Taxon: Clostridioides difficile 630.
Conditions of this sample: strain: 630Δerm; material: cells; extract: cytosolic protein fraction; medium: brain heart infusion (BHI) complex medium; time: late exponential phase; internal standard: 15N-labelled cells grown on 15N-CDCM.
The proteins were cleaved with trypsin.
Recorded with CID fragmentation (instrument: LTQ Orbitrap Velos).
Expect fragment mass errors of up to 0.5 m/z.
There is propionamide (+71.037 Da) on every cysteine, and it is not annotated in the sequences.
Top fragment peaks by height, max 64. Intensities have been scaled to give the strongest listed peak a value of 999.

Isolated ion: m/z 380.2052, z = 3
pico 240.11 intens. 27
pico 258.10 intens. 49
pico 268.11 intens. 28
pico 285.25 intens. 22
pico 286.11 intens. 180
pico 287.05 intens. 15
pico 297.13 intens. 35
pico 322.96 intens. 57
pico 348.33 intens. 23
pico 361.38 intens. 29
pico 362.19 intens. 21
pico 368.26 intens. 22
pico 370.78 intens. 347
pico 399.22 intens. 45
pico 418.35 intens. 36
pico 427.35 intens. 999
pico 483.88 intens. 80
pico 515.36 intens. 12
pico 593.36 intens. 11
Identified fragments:
m/z 593.36: y5
m/z 297.13: y5^2
m/z 370.78: y6^2
m/z 427.35: y7^2
m/z 483.88: y8^2
m/z 286.11: b3
m/z 399.22: b4
m/z 268.11: b3-18
m/z 258.10: a3
Peptide candidates:
- N(deam)GIIFSPHPR | 0.90
Chemical formula: C52H79N15O14 | Precursor mass error: +0.6 ppm | Share of listed intensity explained: 87% | Cleavages seen: 4 of 9 | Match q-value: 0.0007 | Observed mass: 1137.594 Da | Order not shown by the fragments: N1-G2, S6-R10